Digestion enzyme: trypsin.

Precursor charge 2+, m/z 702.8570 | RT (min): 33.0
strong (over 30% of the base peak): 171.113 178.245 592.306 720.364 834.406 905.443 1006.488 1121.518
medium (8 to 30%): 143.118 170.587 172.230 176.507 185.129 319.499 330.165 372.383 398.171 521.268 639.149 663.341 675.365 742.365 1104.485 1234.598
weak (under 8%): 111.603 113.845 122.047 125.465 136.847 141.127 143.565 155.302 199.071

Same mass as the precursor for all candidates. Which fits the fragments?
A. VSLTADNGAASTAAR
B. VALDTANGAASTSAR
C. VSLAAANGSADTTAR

B. Matched fragment ions of the b and y series: 0 for A, 10 for B and 0 for C.

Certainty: high, 99%
What each peak is:
834.406: y9
1121.518: y12
905.443: y10
720.364: y8
1006.488: y11
171.113: b2
592.306: y6
663.341: y7
1234.598: y13
521.268: y5
330.165: int LDT
143.118: a2
1104.485: y12-NH3
185.129: int AL